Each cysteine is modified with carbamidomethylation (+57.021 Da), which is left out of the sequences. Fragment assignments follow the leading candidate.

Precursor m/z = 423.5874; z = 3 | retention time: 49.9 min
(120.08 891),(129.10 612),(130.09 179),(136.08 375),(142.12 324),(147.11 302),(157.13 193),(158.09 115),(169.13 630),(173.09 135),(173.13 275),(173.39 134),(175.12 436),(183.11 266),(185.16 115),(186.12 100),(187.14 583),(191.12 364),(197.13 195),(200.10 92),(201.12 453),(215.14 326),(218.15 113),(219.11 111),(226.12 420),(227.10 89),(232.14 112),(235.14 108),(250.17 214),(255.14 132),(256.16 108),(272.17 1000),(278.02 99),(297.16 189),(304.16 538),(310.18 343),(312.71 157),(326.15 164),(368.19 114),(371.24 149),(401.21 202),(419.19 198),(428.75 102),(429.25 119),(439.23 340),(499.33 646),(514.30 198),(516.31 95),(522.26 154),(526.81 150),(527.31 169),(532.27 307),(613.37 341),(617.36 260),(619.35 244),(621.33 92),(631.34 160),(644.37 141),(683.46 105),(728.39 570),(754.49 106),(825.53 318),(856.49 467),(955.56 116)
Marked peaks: 120.08 = imm F; 499.33 = y4; 129.10 = y1-H2O; 191.12 = a2; 825.53 = y8; 147.11 = y1; 250.17 = y4(2+); 130.09 = y1-NH3; 219.11 = b2; 754.49 = y7; 683.46 = y6
Rank 1: FAPQAAALPVRK
Confidence: 0.99
PTMs: none
Calculated mass: 1267.7401 Da
Intensity explained: 23%
Bond coverage: 6 of 11
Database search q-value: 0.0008
Likely co-fragmented peptide: ITPVKDVIEPR, 3+, precursor 422.92. Ions: 175.12 = y1; 215.14 = b2; 272.17 = y2; 401.21 = y3; 514.30 = y4; 613.37 = y5; 728.39 = y6; 856.49 = y7; 955.56 = y8

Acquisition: Proteins were digested with trypsin. Fragmentation by HCD; spectra measured on Orbitrap Fusion.